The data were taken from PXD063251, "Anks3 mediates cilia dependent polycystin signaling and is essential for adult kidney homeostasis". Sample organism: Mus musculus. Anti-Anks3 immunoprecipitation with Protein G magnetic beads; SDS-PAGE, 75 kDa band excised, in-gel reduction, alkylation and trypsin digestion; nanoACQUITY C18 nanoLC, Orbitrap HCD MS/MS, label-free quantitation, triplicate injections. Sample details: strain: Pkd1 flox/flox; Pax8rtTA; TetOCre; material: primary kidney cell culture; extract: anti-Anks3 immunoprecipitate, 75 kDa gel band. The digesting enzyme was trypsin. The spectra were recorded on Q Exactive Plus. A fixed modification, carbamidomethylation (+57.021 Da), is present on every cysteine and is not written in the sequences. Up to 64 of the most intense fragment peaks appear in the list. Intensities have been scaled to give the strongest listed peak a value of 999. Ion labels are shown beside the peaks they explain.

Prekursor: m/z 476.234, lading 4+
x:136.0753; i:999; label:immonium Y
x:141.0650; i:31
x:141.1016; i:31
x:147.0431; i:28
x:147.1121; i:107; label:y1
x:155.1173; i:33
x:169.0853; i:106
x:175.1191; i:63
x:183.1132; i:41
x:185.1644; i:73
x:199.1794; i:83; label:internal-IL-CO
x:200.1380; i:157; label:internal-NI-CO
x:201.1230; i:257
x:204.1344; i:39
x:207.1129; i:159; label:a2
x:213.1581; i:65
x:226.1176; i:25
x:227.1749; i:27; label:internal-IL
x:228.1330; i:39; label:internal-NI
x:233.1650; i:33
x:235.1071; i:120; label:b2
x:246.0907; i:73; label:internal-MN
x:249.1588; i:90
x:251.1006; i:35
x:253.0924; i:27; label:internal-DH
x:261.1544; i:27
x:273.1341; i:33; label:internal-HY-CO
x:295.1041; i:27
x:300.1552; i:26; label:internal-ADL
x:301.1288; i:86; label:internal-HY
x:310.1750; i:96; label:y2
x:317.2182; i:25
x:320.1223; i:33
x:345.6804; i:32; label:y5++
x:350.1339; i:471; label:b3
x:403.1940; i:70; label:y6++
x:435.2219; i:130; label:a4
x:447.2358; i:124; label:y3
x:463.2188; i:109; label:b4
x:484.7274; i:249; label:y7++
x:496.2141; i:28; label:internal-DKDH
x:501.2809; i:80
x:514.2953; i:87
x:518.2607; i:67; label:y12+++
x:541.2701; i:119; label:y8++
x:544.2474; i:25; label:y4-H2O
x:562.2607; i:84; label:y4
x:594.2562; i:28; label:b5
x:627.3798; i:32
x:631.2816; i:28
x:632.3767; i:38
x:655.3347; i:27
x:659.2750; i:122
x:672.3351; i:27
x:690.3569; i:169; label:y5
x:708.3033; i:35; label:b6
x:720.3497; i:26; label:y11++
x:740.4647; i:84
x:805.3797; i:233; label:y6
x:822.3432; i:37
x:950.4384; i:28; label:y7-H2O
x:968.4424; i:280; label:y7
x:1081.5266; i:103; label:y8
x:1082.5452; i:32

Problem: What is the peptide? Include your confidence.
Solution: YADLMNILYDKDHYK, 99%